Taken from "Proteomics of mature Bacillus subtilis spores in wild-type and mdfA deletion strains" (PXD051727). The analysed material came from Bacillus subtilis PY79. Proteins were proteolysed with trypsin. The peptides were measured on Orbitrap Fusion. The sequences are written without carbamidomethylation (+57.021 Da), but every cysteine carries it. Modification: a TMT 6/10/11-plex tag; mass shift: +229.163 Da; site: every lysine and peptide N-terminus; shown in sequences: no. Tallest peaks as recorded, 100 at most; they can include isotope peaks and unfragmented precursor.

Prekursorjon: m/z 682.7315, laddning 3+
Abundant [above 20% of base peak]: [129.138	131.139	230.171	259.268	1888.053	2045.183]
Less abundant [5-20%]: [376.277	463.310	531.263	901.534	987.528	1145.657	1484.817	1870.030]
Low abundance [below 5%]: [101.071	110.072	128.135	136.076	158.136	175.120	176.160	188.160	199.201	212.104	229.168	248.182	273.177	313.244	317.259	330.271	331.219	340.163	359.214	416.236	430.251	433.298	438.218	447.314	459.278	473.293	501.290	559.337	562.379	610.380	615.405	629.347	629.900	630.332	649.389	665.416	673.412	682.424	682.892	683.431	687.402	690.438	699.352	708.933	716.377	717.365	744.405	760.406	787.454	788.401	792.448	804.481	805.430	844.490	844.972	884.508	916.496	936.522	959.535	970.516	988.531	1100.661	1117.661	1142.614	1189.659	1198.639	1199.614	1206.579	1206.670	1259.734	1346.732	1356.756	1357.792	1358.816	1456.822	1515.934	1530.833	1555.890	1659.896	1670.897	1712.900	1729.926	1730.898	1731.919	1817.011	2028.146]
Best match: EGDVSAKPNQVSK, 0.99
Calculated monoisotopic mass: 2045.1726 Da; Error: +0.1 ppm; Explained intensity: 48%; Backbone bonds with an ion: 12 of 12; Protein: Probable cytosol aminopeptidase (pepA, O32106); Position in protein: 45-57; Species: Bacillus subtilis; Residues the ladder does not order: none
Matched peaks: imm(Q) at 101.071 | reporter at 128.135 | reporter at 129.138 | reporter at 131.139 | cleaved tag at 230.171 | y3-17^2+ at 273.177 | a1 at 331.219 | PNQ internal at 340.163 | b1 at 359.214 | y1 at 376.277 | b2 at 416.236 | y2 at 463.310 | b3 at 531.263 | y3 at 562.379 | VSAK internal at 615.405 | y7^2+ at 629.900 | b4 at 630.332 | y8^2+ at 665.416 | y4-17 at 673.412 | y4 at 690.438 | b5-18 at 699.352 | y9^2+ at 708.933 | b5 at 717.365 | a6 at 760.406 | y5-17 at 787.454 | b6 at 788.401 | b11^2+ at 792.448 | y5 at 804.481 | y12^2+ at 844.490 | y6-17 at 884.508 | y6 at 901.534 | a7 at 1117.661 | b7 at 1145.657 | b9 at 1356.756 | a10 at 1456.822 | b10 at 1484.817 | y10 at 1515.934